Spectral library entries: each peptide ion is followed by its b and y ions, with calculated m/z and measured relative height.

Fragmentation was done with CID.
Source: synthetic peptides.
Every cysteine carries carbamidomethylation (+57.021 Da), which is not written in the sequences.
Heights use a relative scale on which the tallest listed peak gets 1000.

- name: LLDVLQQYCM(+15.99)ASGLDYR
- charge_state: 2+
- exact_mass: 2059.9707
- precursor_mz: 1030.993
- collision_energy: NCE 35
mz	I(rel)	Ion
338.182	430	y2
342.202	90	b3
441.271	140	b4
453.209	410	y3
554.355	160	b5
566.293	90	y4
623.315	530	y5
682.413	150	b6
690.290	20	y11++
710.347	590	y6
754.319	60	y12++
781.384	390	y7
810.472	300	b7
860.395	150	y14++
917.909	90	y15++
928.419	310	y8
973.535	280	b8
974.451	90	y16++
1088.450	820	y9
1133.566	100	b9
1251.513	1000	y10
1280.601	150	b10
1351.638	330	b11
1379.572	790	y11
1438.671	280	b12
1495.692	80	b13
1507.630	640	y12
1608.776	430	b14
1620.714	260	y13
1719.783	20	y14
1723.803	220	b15
1834.810	20	y15
1886.866	90	b16
END

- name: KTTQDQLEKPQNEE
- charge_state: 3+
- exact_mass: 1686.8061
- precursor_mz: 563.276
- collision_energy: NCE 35
mz	I(rel)	Ion
277.103	20	y2
351.674	40	b6++
372.680	40	y6++
391.146	40	y3
408.217	100	b7++
437.201	20	y7++
459.256	20	b4
472.738	70	b8++
493.743	30	y8++
519.205	30	y4
536.785	160	b9++
557.772	100	y9++
574.283	20	b5
585.312	40	b10++
615.286	20	y10++
616.257	150	y5
649.341	230	b11++
679.315	10	y11++
702.342	90	b6
706.362	230	b12++
729.839	20	y12++
744.352	100	y6
770.884	1000	b13++
780.363	280	y13++
815.426	40	b7
873.395	70	y7
944.468	90	b8
986.479	10	y8
END

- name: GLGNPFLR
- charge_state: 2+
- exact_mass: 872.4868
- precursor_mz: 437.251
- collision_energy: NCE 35
mz	I(rel)	Ion
171.113	210	b2
175.119	80	y1
228.134	40	b3
266.666	140	y4++
288.203	40	y2
323.687	60	y5++
342.177	400	b4
352.198	40	y6++
408.740	90	y7++
532.324	1000	y4
586.298	20	b6
646.367	90	y5
699.382	50	b7
703.389	760	y6
END

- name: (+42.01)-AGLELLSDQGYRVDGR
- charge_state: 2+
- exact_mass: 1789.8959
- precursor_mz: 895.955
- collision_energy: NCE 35
mz	I(rel)	Ion
284.160	170	b3
413.203	710	b4
446.236	20	y4
475.744	1000	y8++
526.287	590	b5
533.257	40	y9++
576.773	30	y10++
633.315	50	y11++
639.371	250	b6
689.857	330	y12++
726.403	80	b7
754.379	30	y13++
765.400	40	y6
780.389	10	b14++
810.921	30	y14++
822.422	20	y7
839.431	50	y15++
841.430	10	b8
950.480	160	y8
969.489	10	b9
1026.510	200	b10
1065.507	20	y9
1189.573	40	b11
1616.792	100	b15
END

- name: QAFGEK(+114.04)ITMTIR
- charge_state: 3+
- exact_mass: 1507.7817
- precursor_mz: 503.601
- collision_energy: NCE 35
mz	I(rel)	Ion
175.119	30	y1
200.103	20	b2
260.649	50	y4++
288.203	70	y2
311.173	190	y5++
347.171	30	b3
367.715	80	y6++
388.190	40	b6++
389.251	360	y3
404.193	20	b4
444.732	90	b7++
488.784	240	y7++
495.256	90	b8++
520.291	460	y4
533.235	80	b5
553.305	30	y8++
560.776	40	b9++
581.816	90	y9++
611.300	20	b10++
621.339	1000	y5
655.350	350	y10++
667.842	10	b11++
690.869	50	y11++
734.423	140	y6
775.373	10	b6
888.457	20	b7
END

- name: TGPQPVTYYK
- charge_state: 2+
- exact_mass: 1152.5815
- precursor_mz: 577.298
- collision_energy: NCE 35
mz	I(rel)	Ion
256.129	20	b3
310.176	40	y2
384.188	110	b4
385.708	10	y6++
449.737	30	y7++
473.239	40	y3
481.241	10	b5
498.263	1000	y8++
526.774	130	y9++
673.356	10	y5
681.357	20	b7
770.408	530	y6
844.420	30	b8
898.467	40	y7
995.520	50	y8
1007.483	70	b9
END

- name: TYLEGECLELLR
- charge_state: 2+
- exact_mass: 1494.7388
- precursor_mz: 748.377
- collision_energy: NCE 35
mz	I(rel)	Ion
265.118	240	b2
288.203	110	y2
378.202	190	b3
401.287	230	y3
402.226	50	y6++
507.245	200	b4
530.330	320	y4
559.779	10	y9++
564.266	50	b5
616.321	770	y10++
643.414	130	y5
693.309	130	b6
697.853	50	y11++
803.444	410	y6
853.340	60	b7
932.487	180	y7
966.424	150	b8
989.508	1000	y8
1095.466	160	b9
1118.551	530	y9
1208.550	100	b10
1231.635	320	y10
1321.634	130	b11
END